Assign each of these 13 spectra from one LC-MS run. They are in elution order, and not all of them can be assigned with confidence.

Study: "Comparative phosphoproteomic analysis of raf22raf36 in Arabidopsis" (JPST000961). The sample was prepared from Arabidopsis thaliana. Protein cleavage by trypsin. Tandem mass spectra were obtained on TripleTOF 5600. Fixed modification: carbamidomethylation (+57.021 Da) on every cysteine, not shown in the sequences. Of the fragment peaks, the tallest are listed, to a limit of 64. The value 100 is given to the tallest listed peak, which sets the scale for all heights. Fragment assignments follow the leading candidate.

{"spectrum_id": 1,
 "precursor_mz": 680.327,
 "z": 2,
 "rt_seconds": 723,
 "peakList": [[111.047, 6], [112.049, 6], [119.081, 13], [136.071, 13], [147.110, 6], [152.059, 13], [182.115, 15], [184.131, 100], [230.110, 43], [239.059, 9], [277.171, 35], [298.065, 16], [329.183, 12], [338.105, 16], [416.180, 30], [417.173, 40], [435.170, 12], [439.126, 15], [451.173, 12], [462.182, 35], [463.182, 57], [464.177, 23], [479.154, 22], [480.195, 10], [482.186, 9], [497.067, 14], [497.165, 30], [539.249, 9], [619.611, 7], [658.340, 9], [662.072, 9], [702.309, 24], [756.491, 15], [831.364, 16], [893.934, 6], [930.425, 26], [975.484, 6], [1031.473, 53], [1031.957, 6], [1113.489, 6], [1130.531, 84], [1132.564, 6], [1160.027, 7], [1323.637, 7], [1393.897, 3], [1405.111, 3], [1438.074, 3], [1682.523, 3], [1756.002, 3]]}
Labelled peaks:
147.110	y1
230.110	b2
329.183	b3
416.180	y6^2+
539.249	y4
658.340	b6
702.309	y5
831.364	y6
930.425	y7
1031.473	y8
1113.489	y9-NH3
1130.531	y9
First choice: TQVTVEYYNDK (prob. 99%)
Monoisotopic mass: 1358.6354 Da
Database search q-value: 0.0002
Order not fixed by the main ion series: T1-Q2, Y8-D10

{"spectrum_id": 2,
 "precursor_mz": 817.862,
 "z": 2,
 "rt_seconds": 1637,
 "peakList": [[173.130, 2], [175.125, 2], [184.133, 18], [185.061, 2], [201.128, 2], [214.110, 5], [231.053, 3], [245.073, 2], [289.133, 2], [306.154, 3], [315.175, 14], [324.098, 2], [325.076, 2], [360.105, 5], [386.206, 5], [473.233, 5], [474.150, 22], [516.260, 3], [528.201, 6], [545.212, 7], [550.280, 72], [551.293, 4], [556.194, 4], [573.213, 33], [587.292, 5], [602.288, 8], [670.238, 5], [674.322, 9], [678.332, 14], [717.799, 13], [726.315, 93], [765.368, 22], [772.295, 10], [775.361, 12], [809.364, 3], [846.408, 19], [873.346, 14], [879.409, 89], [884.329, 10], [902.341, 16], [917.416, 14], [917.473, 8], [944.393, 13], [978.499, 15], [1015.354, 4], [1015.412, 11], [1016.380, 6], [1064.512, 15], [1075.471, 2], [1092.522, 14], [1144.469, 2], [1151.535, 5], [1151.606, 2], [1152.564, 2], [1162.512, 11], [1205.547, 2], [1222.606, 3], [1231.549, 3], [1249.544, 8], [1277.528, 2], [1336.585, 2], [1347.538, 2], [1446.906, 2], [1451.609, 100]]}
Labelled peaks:
173.130	a2
315.175	y3-H3PO4
386.206	b4
473.233	b5
516.260	y5-H3PO4
587.292	y6-H3PO4
602.288	b6-H2O
674.322	b7-NH3
717.799	y14^2+
772.295	y7
775.361	y8-H3PO4
809.364	parent-NH3^2+
846.408	b9-NH3
873.346	y8
944.393	y9
1015.412	y10
1064.512	y11-H3PO4
1144.469	y11-H2O
1151.535	y12-H3PO4
1162.512	y11
1205.547	b13-NH3
1249.544	y12
First choice: SLNASFAATSANSAS[Phospho]R (prob. 75%) or SLNASFAATSANS[Phospho]ASR (prob. 25%)
The peaks do not settle the modification site.

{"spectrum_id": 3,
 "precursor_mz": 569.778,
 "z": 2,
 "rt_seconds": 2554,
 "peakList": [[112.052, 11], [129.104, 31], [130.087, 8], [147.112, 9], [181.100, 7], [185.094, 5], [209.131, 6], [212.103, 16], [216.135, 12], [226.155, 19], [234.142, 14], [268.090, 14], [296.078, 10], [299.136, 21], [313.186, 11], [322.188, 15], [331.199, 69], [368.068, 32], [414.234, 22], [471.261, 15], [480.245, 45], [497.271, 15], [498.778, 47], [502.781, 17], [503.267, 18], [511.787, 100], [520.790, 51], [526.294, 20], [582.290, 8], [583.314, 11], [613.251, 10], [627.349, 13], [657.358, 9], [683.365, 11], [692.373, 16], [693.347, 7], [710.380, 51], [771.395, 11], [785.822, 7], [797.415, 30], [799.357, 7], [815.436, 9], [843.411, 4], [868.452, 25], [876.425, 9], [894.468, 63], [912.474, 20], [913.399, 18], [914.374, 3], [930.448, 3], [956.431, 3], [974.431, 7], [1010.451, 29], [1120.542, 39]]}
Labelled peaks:
130.087	y1-NH3
147.112	y1
209.131	b2-NH3
212.103	internal-PN
216.135	y2-H2O
226.155	b2
234.142	y2
299.136	internal-PNS
313.186	y3-H2O
322.188	b3-H2O
331.199	y3
414.234	y4-H3PO4
520.790	parent-H3PO4^2+
526.294	b5
613.251	y5
627.349	b6
710.380	b7-H3PO4
799.357	y7
815.436	y8-H3PO4
894.468	b9-H3PO4
912.474	y9-H3PO4
913.399	y8
974.431	b9-H2O
1010.451	y9
First choice: KPNSVTT[Phospho]PSK (prob. 98%)
Monoisotopic mass: 1137.5431 Da
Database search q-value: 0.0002
Order not fixed by the main ion series: S4-V5

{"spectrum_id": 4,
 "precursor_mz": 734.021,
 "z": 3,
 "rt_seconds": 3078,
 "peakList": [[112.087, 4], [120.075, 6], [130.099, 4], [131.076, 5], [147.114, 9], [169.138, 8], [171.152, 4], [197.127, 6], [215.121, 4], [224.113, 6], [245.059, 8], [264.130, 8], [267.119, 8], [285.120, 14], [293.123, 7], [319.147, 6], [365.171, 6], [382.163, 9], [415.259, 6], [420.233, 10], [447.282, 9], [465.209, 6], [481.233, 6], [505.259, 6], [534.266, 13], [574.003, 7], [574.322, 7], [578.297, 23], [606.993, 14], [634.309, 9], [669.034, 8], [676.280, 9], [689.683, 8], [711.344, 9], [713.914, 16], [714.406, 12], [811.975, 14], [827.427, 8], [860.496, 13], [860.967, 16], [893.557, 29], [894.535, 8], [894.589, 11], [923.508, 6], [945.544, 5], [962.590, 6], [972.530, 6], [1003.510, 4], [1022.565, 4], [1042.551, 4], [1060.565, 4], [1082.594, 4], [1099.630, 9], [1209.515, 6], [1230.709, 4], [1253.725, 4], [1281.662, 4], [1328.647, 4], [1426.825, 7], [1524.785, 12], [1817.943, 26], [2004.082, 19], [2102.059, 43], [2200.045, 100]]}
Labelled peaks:
112.087	imm. R-NH3
147.114	y1
285.120	b4-H3PO4
447.282	y8^2+
578.297	b7-H3PO4
676.280	b7
713.914	y13-H3PO4^2+
811.975	y15-H3PO4^2+
860.496	y16-H3PO4^2+
860.967	y15^2+
893.557	y8
962.590	y9-H3PO4
1042.551	y9-H2O
1060.565	y9
1099.630	y10-H3PO4
1209.515	b12-H3PO4
1230.709	y11-H3PO4
1328.647	y11
1426.825	y13-H3PO4
1524.785	y13
1817.943	y16
2200.045	parent
First choice: ASGS[Phospho]PPVPVMHS[Phospho]PPRPVTVK (prob. 65%) or AS[Phospho]GSPPVPVMHS[Phospho]PPRPVTVK (prob. 20%)
The peaks do not settle the modification site.

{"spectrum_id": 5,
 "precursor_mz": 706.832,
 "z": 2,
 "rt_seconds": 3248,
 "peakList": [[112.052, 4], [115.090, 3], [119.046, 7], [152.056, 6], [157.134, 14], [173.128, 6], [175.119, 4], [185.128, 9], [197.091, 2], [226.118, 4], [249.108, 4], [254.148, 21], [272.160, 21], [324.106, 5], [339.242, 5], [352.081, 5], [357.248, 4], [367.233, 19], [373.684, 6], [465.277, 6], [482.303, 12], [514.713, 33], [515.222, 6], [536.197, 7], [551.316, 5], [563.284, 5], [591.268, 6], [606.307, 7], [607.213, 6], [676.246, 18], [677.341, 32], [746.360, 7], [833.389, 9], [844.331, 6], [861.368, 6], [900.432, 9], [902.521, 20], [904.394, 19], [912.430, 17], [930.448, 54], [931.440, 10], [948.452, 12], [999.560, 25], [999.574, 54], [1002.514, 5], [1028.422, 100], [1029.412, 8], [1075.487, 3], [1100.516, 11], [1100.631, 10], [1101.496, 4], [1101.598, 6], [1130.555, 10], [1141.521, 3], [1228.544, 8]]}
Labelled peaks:
157.134	a2
175.119	y1
185.128	b2
226.118	internal-PQ
254.148	b3-H2O
272.160	b3
367.233	b4-H2O
373.684	y6-H3PO4^2+
482.303	b5
514.713	y8^2+
551.316	b6-H2O
677.341	y5
746.360	y6-H3PO4
833.389	b8
844.331	y6
930.448	y8-H3PO4
1028.422	y8
1075.487	b10
1130.555	y10-H3PO4
1141.521	y9
1228.544	y10
First choice: AISLPSS[Phospho]PQNYR (prob. 99%)
Monoisotopic mass: 1411.6497 Da
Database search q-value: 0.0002
Order not fixed by the main ion series: A1-I2, Q9-N10

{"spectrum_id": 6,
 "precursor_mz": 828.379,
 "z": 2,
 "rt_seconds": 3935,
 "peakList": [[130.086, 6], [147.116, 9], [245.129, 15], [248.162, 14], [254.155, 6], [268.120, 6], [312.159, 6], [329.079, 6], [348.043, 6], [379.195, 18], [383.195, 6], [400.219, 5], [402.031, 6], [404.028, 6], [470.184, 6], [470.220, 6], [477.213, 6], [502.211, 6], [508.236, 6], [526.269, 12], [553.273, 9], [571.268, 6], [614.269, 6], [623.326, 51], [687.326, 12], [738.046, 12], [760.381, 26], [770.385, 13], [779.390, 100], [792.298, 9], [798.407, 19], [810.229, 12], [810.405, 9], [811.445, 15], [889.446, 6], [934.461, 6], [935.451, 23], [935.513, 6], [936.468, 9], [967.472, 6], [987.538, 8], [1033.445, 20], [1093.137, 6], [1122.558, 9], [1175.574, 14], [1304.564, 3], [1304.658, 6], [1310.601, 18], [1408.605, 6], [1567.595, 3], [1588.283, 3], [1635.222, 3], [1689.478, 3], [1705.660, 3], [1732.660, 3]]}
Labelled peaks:
130.086	y1-NH3
245.129	internal-PF
248.162	y2
254.155	b3-H3PO4
379.195	y3
383.195	b4-H3PO4
470.220	b5-H3PO4
526.269	y4
571.268	b6-H3PO4
623.326	y5
687.326	y12-H3PO4^2+
760.381	y6
779.390	parent-H3PO4^2+
798.407	b8-H3PO4
935.451	b9-H3PO4
1033.445	b9
1175.574	y10
1310.601	b12-H3PO4
1408.605	b12
First choice: ALS[Phospho]ESTNLHPFMTK (prob. 85%) or ALSES[Phospho]TNLHPFMTK (prob. 10%)
The peaks do not settle the modification site.
Monoisotopic mass: 1654.7426 Da
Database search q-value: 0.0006
Order not fixed by the main ion series: A1-E4, S5-L8, T13-K14

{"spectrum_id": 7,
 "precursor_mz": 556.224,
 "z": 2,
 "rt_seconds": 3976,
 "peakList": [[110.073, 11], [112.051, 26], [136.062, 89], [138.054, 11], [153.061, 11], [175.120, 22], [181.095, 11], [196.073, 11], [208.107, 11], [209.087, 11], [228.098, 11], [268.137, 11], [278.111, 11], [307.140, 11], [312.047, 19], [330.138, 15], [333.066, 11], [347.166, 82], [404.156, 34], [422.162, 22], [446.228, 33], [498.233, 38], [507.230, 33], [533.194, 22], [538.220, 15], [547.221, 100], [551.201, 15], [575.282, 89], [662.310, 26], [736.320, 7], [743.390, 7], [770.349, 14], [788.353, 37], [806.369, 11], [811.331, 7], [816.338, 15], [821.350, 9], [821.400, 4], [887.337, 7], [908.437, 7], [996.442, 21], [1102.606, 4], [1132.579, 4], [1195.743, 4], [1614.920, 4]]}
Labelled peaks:
175.120	y1
208.107	b2-H2O
330.138	y3-NH3
347.166	y3
446.228	y4
507.230	parent-H3PO4^2+
547.221	parent-H2O^2+
575.282	y5
662.310	y6
788.353	y8-H3PO4
First choice: QPS[Phospho]GSEVGDR (prob. 99%)
Monoisotopic mass: 1110.4343 Da
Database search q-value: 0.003
Order not fixed by the main ion series: Q1-G4, G8-D9

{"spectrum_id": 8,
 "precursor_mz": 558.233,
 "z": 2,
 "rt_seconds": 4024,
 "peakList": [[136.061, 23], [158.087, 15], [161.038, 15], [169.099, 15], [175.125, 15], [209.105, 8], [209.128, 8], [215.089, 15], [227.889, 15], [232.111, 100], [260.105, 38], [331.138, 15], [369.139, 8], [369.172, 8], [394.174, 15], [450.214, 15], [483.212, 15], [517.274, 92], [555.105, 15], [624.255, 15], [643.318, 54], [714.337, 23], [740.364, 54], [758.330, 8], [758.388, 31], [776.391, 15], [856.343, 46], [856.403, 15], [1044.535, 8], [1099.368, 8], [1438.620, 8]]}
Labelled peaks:
232.111	a2
260.105	b2
331.138	b3
517.274	y5
758.388	y8-H3PO4
856.343	y8
First choice: CVATS[Phospho]PGSTR (prob. 75%) or CVAT[Phospho]SPGSTR (prob. 10%)
The peaks do not settle the modification site.

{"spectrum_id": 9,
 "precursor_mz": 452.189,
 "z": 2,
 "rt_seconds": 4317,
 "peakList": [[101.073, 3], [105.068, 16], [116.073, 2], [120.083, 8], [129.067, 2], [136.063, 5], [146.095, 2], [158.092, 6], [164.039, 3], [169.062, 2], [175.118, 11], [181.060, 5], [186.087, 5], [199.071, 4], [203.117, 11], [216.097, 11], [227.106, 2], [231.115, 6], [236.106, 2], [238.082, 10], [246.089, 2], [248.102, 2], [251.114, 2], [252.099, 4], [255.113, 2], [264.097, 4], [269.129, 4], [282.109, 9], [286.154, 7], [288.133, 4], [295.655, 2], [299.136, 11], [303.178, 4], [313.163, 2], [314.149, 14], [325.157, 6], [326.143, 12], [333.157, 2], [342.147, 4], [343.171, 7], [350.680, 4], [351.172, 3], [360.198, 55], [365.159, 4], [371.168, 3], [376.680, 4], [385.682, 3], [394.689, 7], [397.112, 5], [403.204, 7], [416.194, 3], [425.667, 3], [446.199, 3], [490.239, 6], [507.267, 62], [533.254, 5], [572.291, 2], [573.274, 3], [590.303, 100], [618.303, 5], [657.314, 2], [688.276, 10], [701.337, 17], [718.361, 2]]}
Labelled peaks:
120.083	imm. F
158.092	y1-NH3
175.118	y1
186.087	internal-GQ
199.071	b2-NH3
216.097	b2
286.154	y2-NH3
295.655	y5-H3PO4^2+
299.136	b3-H3PO4
303.178	y2
333.157	internal-FGQ
343.171	y3-NH3
360.198	y3
397.112	b3
403.204	parent-H3PO4^2+
446.199	b4-H3PO4
490.239	y4-NH3
507.267	y4
590.303	y5-H3PO4
688.276	y5
718.361	y6-H3PO4
First choice: SQT[Phospho]FGQR (prob. 99%)
Monoisotopic mass: 902.3647 Da
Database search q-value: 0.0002
Order not fixed by the main ion series: S1-Q2

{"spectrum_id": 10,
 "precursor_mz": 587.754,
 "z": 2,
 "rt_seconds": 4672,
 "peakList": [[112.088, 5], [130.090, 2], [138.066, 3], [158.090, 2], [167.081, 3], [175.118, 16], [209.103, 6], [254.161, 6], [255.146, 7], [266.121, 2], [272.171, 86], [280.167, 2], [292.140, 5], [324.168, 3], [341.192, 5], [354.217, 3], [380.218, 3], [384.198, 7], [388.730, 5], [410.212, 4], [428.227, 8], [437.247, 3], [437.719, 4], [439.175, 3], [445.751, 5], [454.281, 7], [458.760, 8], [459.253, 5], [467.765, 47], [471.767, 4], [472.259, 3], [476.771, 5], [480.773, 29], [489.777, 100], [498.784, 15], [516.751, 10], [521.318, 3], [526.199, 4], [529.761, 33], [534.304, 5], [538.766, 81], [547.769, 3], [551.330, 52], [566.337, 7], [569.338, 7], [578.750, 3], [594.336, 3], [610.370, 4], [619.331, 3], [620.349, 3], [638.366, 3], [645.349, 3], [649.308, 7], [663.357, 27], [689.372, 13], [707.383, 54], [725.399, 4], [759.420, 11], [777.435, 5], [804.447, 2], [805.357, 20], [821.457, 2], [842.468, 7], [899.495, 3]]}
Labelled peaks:
112.088	imm. R-NH3
158.090	y1-NH3
175.118	y1
254.161	y2-H2O
255.146	y2-NH3
272.171	y2
341.192	y3-H3PO4
354.217	y6-H3PO4^2+
428.227	b4-H3PO4
437.719	y7-H3PO4^2+
439.175	y3
454.281	y4-H3PO4
526.199	b4
538.766	parent-H3PO4^2+
551.330	y5-H3PO4
578.750	parent-H2O^2+
638.366	b6-H3PO4
649.308	y5
805.357	b7-H3PO4
First choice: TTS[Phospho]RPIS[Phospho]PR (prob. 60%) or T[Phospho]TSRPIS[Phospho]PR (prob. 30%) or TT[Phospho]SRPIS[Phospho]PR (prob. 5%)
The peaks do not settle the modification site.

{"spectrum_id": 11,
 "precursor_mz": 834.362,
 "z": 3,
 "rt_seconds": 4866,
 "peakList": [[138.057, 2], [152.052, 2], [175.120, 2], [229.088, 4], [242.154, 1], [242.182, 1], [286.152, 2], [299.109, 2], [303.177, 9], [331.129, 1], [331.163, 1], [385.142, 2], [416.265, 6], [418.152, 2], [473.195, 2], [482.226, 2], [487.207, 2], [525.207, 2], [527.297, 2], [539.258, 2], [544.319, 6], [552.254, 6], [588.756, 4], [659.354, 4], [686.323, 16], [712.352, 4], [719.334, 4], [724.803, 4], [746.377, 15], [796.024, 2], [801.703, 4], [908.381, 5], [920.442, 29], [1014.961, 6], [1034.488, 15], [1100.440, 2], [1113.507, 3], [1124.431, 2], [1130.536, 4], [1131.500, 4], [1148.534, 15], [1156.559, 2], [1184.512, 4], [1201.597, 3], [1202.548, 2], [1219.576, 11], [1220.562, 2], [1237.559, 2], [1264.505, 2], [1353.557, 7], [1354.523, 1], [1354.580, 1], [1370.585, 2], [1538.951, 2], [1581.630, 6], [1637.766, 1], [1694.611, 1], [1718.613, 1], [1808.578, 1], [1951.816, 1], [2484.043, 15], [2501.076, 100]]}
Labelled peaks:
175.120	y1
286.152	y2-NH3
303.177	y2
416.265	y3
473.195	b5
527.297	y4-NH3
544.319	y4
659.354	y5
686.323	b7
746.377	y6
801.703	parent-H3PO4^3+
908.381	y17^2+
920.442	y8
1034.488	y9
1113.507	b12-H3PO4
1124.431	b11
1130.536	y10-H2O
1131.500	y10-NH3
1148.534	y10
1184.512	b13-H3PO4
1202.548	y11-NH3
1219.576	y11
1264.505	b13-H2O
1353.557	b14
1581.630	b16
2501.076	parent
First choice: AGTENGRPS[Phospho]SSSAANNSSSDQIQR (prob. 40%) or AGTENGRPSS[Phospho]SSAANNSSSDQIQR (prob. 25%) or AGTENGRPSSS[Phospho]SAANNSSSDQIQR (prob. 25%)
The peaks do not settle the modification site.

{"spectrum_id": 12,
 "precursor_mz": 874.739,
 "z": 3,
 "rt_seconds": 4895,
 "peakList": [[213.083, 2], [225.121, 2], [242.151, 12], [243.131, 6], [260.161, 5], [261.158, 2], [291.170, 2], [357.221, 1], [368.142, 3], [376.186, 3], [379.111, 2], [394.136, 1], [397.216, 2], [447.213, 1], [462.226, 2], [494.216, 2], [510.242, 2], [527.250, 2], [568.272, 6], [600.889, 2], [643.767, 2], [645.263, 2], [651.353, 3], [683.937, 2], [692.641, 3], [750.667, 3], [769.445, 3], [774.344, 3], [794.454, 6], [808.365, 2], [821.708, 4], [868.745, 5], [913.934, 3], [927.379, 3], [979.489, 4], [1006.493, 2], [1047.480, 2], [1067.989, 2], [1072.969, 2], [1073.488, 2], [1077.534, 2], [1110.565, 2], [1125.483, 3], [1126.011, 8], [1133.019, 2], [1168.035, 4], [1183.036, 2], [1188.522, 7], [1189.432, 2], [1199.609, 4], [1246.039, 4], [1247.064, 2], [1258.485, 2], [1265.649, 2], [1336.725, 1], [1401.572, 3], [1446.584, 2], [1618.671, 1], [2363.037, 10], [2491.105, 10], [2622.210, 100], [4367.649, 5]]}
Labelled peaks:
242.151	y2-H2O
243.131	y2-NH3
260.161	y2
568.272	b6-H3PO4
643.767	b12^2+
769.445	y7
868.745	parent-H2O^3+
927.379	b18^2+
1125.483	b22^2+
1133.019	b23-H3PO4^2+
1168.035	y22^2+
1188.522	b12-H3PO4
1246.039	b24^2+
1265.649	y12
2363.037	b23
2491.105	b24
2622.210	parent
First choice: LSSPNS[Phospho]PGSNHQAGSSQHPDLALQL (prob. 70%) or LSS[Phospho]PNSPGSNHQAGSSQHPDLALQL (prob. 10%) or LSSPNSPGS[Phospho]NHQAGSSQHPDLALQL (prob. 5%)
The peaks do not settle the modification site.

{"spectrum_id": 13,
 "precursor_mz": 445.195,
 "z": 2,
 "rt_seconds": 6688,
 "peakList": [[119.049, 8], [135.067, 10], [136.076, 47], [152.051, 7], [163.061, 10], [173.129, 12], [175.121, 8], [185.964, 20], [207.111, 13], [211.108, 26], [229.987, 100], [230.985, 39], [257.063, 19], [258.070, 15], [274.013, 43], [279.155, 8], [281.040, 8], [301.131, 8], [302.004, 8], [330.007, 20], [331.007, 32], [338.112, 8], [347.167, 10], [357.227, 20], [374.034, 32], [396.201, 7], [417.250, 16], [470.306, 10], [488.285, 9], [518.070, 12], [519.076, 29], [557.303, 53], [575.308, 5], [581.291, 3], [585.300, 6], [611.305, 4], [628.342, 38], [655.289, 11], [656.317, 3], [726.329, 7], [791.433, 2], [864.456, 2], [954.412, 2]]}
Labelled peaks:
136.076	imm. Y
175.121	y1
279.155	y5-H3PO4^2+
417.250	y3
488.285	y4
557.303	y5-H3PO4
628.342	y6-H3PO4
655.289	y5
726.329	y6
First choice: YAS[Phospho]AIER (prob. 99%)
Monoisotopic mass: 888.3742 Da
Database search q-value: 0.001
Order not fixed by the main ion series: I5-E6